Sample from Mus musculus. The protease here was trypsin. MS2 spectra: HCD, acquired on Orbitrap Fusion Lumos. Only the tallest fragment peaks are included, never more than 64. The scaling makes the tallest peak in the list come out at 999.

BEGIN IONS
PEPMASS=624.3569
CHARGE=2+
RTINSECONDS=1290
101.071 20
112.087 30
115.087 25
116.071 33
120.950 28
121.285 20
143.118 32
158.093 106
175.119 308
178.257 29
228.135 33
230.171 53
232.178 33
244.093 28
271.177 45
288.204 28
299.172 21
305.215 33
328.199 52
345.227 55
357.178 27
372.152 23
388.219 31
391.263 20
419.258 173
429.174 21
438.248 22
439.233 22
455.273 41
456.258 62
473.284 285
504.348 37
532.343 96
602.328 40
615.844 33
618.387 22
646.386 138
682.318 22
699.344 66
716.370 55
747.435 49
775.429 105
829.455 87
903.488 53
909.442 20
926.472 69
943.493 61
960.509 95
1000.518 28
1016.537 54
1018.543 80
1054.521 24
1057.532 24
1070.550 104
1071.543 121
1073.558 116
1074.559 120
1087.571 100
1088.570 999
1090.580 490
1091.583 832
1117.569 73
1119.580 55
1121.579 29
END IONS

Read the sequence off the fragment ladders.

The precursor's neutral mass is 1246.699 Da, given m/z 624.3569 and charge 2+.

y fragments, read from the C-terminus, starting with one water and one proton (19.018):
y1 175.119: +156.101 = R
y2 288.204: +113.085 = L/I
y3 345.227: +57.023 = G
y4 473.284: +128.057 = Q
y5 602.328: +129.044 = E
y6 716.370: +114.042 = N
y7 829.455: +113.085 = L/I
From the last y ion to the whole peptide (MH+): 418.25 = N with the terminal +304.21

For the b series, read from the N-terminus and start from a proton (1.007):
b1 419.258: +418.251 = N with the terminal +304.21
b2 532.343: +113.085 = L/I
b3 646.386: +114.043 = N
b4 775.429: +129.043 = E
b5 903.488: +128.059 = Q
b6 960.509: +57.021 = G
End of the b ladder to MH+ - H2O: 269.19 = a gap consistent with L/I + R

So the match is (+304.21)-NLNEQGLR, and its mass works out to 1246.695 Da. The mass differences alone cannot distinguish L from I.

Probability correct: 99%
Peak assignments: Imm-Q at 101.071 | Imm-R-NH3 at 112.087 | y1-NH3 at 158.093 | y1 at 175.119 | y2-NH3 at 271.177 | y2 at 288.204 | internal QGL at 299.172 | cleaved tag at 305.215 | y3-NH3 at 328.199 | y3 at 345.227 | internal LNE at 357.178 | internal NEQ at 372.152 | a1 at 391.263 | b1 at 419.258 | internal NEQG at 429.174 | y4-H2O at 455.273 | y4-NH3 at 456.258 | y4 at 473.284 | a2 at 504.348 | b2 at 532.343 | y5 at 602.328 | precursor-NH3(2+) at 615.844 | a3 at 618.387 | b3 at 646.386 | y6-NH3 at 699.344 | y6 at 716.370 | a4 at 747.435 | b4 at 775.429 | y7 at 829.455 | b5 at 903.488 | b6 at 960.509